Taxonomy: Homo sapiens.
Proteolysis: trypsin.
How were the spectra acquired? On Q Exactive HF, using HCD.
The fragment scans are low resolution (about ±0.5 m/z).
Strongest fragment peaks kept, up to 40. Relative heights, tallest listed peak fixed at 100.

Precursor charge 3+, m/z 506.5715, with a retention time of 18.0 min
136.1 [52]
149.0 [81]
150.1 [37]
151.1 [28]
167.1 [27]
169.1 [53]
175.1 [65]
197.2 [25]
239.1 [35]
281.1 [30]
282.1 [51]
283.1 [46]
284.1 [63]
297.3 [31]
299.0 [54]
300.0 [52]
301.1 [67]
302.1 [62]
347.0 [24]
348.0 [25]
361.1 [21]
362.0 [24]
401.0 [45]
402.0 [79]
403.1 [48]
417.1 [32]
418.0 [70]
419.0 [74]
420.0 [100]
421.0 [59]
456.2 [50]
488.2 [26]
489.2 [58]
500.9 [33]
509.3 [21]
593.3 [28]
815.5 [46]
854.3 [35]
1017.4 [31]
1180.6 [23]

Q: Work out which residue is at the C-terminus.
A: Arginine, i.e. R.

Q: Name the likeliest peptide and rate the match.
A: HTVYYGGFHGSHR [confident]

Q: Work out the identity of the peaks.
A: 175.1 (y1); 456.2 (y4); 593.3 (y5); 297.3 (y5 2+); 854.3 (y8); 1017.4 (y9); 509.3 (y9 2+); 1180.6 (y10); 239.1 (b2); 361.1 (b6 2+); 362.0 (y6-NH3 2+ or y6-H2O 2+); 136.1 (Y immonium)

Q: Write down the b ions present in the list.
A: b2 and b6.

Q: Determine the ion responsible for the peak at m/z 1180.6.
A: The peak at m/z 1180.6 is the ion y10, which here means the last 10 residues (YYGGFHGSHR), charge 1+.

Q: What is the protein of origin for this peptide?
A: Ubiquitin-protein ligase E3B (UBE3B, Q7Z3V4), residues 939 to 951.

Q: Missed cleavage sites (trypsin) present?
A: No, none.